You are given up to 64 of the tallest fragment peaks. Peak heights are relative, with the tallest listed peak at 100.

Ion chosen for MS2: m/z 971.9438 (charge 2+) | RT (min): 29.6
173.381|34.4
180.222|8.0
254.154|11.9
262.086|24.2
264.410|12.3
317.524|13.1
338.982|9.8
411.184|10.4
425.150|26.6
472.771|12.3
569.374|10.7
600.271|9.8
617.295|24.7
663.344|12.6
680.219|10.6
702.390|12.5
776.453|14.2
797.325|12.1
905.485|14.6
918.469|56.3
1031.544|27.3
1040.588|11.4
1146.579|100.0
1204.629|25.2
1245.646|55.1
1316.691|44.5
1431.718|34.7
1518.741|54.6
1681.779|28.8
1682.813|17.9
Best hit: M(ox)NYSDAVDLSENQTLAR
Certainty: 0.99
Calculated mass: 1941.8738 Da
Mass error: -0.4 ppm
Cleavages seen: 9 of 16
Protein match: Protein-export membrane protein SecF (secF, A0A0D8FY72)
Neutral mass: 1941.873 Da
Ions assigned:
702.390: y6
918.469: y8
1031.544: y9
1146.579: y10
1245.646: y11
1316.691: y12
1431.718: y13
1518.741: y14
262.086: b2
425.150: b3
797.325: b7

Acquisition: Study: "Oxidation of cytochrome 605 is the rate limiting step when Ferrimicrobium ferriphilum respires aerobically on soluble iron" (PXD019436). Sample origin: Ferrimicrobium acidiphilum DSM 19497. Sample conditions: strain: DSM 19497; material: cells. The digest was prepared with trypsin. The measurements used Orbitrap Fusion as the mass spectrometer and HCD for fragmentation.